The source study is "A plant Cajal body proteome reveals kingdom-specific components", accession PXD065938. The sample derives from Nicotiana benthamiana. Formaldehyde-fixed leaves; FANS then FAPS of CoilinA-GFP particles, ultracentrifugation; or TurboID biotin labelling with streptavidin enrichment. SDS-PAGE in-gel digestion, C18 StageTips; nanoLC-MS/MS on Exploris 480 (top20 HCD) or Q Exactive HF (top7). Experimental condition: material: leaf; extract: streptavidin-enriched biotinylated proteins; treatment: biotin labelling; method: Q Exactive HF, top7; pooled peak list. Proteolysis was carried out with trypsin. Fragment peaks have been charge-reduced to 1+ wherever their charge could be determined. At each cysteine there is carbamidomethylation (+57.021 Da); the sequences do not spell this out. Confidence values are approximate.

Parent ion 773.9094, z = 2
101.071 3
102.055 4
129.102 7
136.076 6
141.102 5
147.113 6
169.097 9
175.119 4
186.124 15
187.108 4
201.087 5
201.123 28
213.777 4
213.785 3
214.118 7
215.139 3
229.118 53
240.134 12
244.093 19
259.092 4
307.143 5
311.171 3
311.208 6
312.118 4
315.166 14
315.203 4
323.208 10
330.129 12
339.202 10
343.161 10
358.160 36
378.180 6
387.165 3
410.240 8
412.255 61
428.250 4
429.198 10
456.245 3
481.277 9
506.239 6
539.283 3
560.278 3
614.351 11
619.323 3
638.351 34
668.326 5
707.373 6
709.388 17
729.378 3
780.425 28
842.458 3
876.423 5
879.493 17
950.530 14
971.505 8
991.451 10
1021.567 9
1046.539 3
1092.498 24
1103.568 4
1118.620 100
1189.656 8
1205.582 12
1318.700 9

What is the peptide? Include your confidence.
VEEAPAAVAAPEPPKA, 99%

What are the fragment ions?
ion	m/z
y3	315.203
y4	412.255
y6	638.351
y7	709.388
y8	780.425
y9	879.493
y10	950.530
y11	1021.567
y12	1118.620
y13	1189.656
y14	1318.700
b2	229.118
b3	358.160
b4	429.198
b7	668.326
b15++	729.378
a2	201.123
internal AP-CO	141.102
internal AP	169.097
internal EA	201.087
internal APA	240.134
internal EE	259.092
internal APAA	311.171
internal EEA-H2O	312.118
internal PPK	323.208
internal EEA	330.129
internal PAAV	339.202
internal PAAVA	410.240
internal PAAVAA	481.277
imm. E	102.055

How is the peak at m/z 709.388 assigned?
The identity of the m/z 709.388 peak is y7: the last 7 residues (APEPPKA), charge 1+.

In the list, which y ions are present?
y3, y4, y6, y7, y8, y9, y10, y11, y12, y13 and y14.